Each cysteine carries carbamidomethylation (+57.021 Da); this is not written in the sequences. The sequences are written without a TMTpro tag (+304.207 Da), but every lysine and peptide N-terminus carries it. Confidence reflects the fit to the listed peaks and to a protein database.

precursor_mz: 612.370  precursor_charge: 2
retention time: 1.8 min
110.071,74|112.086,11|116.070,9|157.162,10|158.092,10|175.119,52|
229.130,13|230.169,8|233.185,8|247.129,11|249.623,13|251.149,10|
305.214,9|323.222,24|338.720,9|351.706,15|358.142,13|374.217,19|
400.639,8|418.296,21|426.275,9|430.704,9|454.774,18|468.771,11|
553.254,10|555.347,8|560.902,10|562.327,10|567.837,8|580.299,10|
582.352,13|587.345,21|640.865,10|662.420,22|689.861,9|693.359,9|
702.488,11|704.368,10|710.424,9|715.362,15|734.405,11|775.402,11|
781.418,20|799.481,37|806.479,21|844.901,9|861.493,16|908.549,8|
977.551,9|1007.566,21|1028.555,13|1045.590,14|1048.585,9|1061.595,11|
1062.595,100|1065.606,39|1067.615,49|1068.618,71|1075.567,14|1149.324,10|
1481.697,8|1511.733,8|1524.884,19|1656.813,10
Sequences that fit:
* LLMHHIR - 98%
Modifications: only the fixed ones
Intensity explained: 24%
Backbone bonds with an ion: 6 of 6
Protein: Dynamin-1-like protein (DNM1L, O00429)
Species: Homo sapiens
Residues whose order the peaks leave open: none
Fragment annotation: 110.071: Imm-H; 112.086: Imm-R-NH3; 158.092: y1-NH3; 175.119: y1; 305.214: cleaved tag; 418.296: b1; 468.771: b5++; 562.327: y4; 662.420: b3; 693.359: y5; 799.481: b4

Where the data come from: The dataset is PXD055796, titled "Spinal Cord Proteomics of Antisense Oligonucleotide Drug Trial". The sample analysed here came from Homo sapiens. Sample conditions: run type: fraction series; material: spinal cord tissue; extract: high-pH reversed-phase peptide fraction; fraction: 25. For digestion, trypsin was used. MS instrument: Orbitrap Astral | fragmentation: HCD.